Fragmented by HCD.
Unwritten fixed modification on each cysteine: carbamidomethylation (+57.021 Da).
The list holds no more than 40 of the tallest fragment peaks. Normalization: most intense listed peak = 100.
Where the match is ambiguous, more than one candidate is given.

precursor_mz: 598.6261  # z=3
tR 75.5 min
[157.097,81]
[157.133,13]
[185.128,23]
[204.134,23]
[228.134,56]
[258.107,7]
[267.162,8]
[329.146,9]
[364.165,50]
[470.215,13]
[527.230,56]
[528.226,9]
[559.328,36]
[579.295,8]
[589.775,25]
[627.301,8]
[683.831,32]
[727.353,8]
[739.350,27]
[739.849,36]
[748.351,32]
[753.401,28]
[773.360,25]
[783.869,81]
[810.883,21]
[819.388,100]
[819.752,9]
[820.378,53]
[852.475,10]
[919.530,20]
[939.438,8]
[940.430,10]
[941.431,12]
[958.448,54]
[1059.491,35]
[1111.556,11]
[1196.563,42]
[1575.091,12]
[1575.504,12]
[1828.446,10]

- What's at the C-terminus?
  Lysine, K.

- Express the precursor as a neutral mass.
  Applying (m/z − 1.00728) × 3 yields 1792.856 Da.

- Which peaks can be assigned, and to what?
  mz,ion
204.134,y2
364.165,y3
527.230,y4
773.360,y6
958.448,y8
1059.491,y9
683.831,y12++
748.351,y13++
783.869,y14++
819.388,y15++
157.097,b1
228.134,b2
589.775,y10-H2O++
739.350,y13-H2O++
810.883,y15-NH3++
258.107,internal AEG
329.146,internal AAEG
739.849,y13-H2O++ M+1

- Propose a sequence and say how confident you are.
  [Carbamyl]-IAAEGIHTGQFVYCGK - near certain

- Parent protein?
  Large ribosomal subunit protein uL2 (RPL8, P62917), residues 77 to 92.